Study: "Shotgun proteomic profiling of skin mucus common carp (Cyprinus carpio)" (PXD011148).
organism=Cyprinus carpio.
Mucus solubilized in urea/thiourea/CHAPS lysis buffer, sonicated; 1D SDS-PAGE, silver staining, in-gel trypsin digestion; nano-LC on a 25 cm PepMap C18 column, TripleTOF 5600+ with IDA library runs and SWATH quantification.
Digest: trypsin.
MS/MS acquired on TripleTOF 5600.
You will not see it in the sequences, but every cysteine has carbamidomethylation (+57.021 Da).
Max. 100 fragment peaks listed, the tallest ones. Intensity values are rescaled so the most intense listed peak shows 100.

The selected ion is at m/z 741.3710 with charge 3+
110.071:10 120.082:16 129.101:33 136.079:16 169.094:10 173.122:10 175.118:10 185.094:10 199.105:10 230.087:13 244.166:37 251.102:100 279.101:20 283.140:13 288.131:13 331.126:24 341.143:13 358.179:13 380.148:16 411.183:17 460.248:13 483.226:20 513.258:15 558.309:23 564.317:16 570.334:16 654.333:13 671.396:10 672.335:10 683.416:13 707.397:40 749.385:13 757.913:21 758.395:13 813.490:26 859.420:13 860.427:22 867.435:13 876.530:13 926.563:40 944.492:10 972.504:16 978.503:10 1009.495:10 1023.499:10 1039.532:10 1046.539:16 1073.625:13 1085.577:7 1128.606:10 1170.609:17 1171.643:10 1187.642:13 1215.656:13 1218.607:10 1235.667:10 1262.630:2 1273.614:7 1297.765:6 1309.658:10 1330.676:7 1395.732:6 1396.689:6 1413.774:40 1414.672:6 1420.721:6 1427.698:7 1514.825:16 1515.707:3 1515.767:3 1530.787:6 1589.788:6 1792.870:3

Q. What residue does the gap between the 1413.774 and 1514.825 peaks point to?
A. A gap of 101.051 fits threonine (T), residue mass 101.048.

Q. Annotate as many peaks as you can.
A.
m/z 244.166: y2 +PK
m/z 671.396: y6
m/z 813.490: y8 +AA
m/z 926.563: y9 +L
m/z 1073.625: y10 +F
m/z 1413.774: y13 +PEN
m/z 707.397: y13²⁺
m/z 1514.825: y14 +T
m/z 757.913: y14²⁺
m/z 972.504: y19²⁺
m/z 279.101: b2 +DY
m/z 380.148: b3 +T
m/z 1792.870: b17
m/z 129.101: y1-H2O
m/z 251.102: a2
m/z 331.126: int(TGGD)
m/z 341.143: int(PEN)
m/z 672.335: int(PENFLA)
m/z 120.082: imm F
m/z 136.079: imm Y

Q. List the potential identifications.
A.
1. DYTGGDVTPENFLAALKGEPK	0.99

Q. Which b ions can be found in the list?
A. b2, b3 and b17.

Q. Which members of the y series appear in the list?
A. y2, y6, y8, y9, y10, y13, y14 and y19.